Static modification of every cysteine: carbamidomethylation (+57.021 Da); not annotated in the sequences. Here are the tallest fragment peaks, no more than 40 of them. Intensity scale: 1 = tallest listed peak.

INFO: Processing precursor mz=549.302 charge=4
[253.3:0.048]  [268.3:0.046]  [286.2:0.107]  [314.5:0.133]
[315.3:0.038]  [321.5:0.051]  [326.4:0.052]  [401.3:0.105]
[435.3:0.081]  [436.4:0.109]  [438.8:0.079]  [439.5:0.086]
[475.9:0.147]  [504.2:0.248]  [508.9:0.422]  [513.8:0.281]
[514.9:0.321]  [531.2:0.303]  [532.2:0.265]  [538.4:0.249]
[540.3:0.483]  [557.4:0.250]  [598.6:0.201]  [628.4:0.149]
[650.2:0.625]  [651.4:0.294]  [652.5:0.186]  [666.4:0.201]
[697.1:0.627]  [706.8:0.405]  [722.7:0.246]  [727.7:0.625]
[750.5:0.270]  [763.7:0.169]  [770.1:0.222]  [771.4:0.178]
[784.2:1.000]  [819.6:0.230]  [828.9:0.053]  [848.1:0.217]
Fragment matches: 268.3 is y2-18, 286.2 is y2, 401.3 is y3, 557.4 is y5, 628.4 is y6, 650.2 is b11^2+, 727.7 is b13^2+, 784.2 is b14^2+, 819.6 is b15^2+, 848.1 is b16^2+
Candidate: TLHDVLELHQIPGIAGVDTR[Label:13C(6)15N(4)] (confidence 85%)
Formula: C90[13C]6H158N24[15N]4O30
Share of listed intensity explained: 34%
Bonds covered: 7 of 19
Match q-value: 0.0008
Source protein: Carbamoyl phosphate synthase small chain (carA, P63729)
Taxon: Staphylococcus aureus

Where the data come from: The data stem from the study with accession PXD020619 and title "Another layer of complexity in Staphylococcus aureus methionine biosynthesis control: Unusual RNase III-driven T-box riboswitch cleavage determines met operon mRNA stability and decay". The sample is from Staphylococcus aureus subsp. aureus str. Newman. Conditions of this sample: strain: Newman; material: cells; medium: chemically defined medium without methionine; treatment: methionine addition after methionine deprivation; dose: 10 mM methionine. Protease used: trypsin. The fragment scans are low resolution (about ±0.5 m/z).